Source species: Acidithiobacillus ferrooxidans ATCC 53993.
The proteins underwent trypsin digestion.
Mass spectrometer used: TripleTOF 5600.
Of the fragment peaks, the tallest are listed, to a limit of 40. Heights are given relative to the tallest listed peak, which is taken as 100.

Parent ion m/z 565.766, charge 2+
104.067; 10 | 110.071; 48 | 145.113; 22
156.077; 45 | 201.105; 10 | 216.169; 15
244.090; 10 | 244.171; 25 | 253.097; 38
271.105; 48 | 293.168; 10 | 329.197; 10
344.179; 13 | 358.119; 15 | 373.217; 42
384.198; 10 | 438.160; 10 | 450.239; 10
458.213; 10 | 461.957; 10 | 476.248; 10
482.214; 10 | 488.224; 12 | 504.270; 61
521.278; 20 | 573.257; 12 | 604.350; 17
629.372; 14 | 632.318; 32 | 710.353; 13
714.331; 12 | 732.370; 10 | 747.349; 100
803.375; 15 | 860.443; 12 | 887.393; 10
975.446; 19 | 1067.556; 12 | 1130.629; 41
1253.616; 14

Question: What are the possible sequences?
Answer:
1. [+144.1021]-VEMQDIDH - 99%

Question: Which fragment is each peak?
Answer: {"y1": 156.077, "y2": 271.105, "b2": 373.217, "b3": 504.270, "b4": 632.318, "b5": 747.349, "b6": 860.443, "b7": 975.446, "y2-H2O": 253.097, "imm. H": 110.071}

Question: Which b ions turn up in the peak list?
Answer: b2, b3, b4, b5, b6 and b7.